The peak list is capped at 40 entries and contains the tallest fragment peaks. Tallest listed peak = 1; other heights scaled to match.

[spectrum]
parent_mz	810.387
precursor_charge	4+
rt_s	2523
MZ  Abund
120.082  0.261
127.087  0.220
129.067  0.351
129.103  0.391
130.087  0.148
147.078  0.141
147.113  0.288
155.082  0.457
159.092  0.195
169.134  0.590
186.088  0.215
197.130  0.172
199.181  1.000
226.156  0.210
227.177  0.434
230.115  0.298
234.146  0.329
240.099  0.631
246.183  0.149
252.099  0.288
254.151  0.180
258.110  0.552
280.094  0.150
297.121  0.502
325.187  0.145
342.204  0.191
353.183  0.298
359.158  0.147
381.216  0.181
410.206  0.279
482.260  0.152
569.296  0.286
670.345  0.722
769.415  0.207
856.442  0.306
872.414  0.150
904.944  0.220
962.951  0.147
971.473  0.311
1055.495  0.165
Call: EQLGPVTQEFWDN(+0.98)LEKETEGLRQEM(+15.99)SK - 40%; EQLGPVTQEFWDNLEKETEGLRQ(+0.98)EM(+15.99)SK - 10%; none of these - 50%
The fragments leave the site open.
Identified fragments, taking the likeliest candidate:
147.11: y1
234.15: y2
904.94: y15^2+
1055.50: y17^2+
872.41: y21^3+
258.11: b2
129.10: y1-18
130.09: y1-17
240.10: b2-18
353.18: b3-18
410.21: b4-18
230.12: a2
254.15: int GPV
359.16: int TQE
120.08: imm F
159.09: imm W

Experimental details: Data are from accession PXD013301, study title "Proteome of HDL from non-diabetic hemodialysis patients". The sample material stems from Homo sapiens. The study characterises the protein composition of HDL particles isolated from plasma of non-diabetic hemodialysis patients and compares it with HDL from healthy potential kidney donors. Label-free quantification identifies HDL proteins that are more or less abundant in hemodialysis patients. Sample details: material: HDL from plasma; clinical group: hemodialysis, non-diabetic. Digest: trypsin. Acquisition was done on Q Exactive.